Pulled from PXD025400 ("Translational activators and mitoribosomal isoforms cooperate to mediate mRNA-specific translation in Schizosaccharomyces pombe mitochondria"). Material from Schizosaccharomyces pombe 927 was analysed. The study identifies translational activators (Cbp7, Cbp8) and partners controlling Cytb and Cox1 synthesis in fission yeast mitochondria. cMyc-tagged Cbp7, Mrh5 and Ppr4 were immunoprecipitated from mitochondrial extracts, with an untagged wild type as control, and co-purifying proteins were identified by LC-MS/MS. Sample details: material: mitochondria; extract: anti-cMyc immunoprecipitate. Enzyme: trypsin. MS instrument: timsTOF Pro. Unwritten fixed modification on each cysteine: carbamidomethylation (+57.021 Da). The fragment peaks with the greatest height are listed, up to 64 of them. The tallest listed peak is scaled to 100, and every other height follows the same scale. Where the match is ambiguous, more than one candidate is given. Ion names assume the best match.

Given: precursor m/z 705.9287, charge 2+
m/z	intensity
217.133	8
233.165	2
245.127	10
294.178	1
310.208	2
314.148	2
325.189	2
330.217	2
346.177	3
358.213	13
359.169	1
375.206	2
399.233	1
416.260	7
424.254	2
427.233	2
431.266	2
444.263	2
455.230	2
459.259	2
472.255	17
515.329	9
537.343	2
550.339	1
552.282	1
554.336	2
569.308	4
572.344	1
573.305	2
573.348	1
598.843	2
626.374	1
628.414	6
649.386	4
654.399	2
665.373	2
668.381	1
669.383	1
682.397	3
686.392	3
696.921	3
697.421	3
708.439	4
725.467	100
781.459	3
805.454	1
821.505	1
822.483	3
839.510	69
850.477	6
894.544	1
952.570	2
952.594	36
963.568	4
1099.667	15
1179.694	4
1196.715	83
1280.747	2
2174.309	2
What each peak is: [(416.260, "y3"), (515.329, "y4"), (628.414, "y5"), (725.467, "y6"), (839.510, "y7"), (952.594, "y8"), (1099.667, "y9"), (550.339, "y9²⁺"), (1196.715, "y10"), (649.386, "y11²⁺"), (459.259, "b4"), (572.344, "b5"), (686.392, "b6"), (399.233, "y3-NH3"), (708.439, "y6-NH3"), (822.483, "y7-NH3"), (1179.694, "y10-NH3"), (1280.747, "y11-NH3"), (294.178, "b3-H2O"), (554.336, "b5-H2O"), (668.381, "b6-H2O"), (431.266, "a4"), (696.921, "prec-H2O²⁺"), (217.133, "internal-PF-CO"), (245.127, "internal-PF"), (325.189, "internal-INP"), (346.177, "internal-TPF"), (358.213, "internal-PFI"), (424.254, "internal-NPLV"), (472.255, "internal-PFIN"), (569.308, "internal-PFINP"), (682.397, "internal-PFINPL"), (697.421, "prec-H2O²⁺ isotope")]
Best match: LTPFINPLVLQR [0.99]
Calculated mass: 1409.8395 Da; Error: +2.4 ppm; Intensity explained: 89%; Bond coverage: 9 of 11; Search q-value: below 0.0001; Protein: Probable proline dehydrogenase, mitochondrial (SPCC70.03c, O74524); Residues: 199-210; Organism: Schizosaccharomyces pombe; Observed mass: 1409.843 Da; Residues whose order the peaks leave open: L10-R12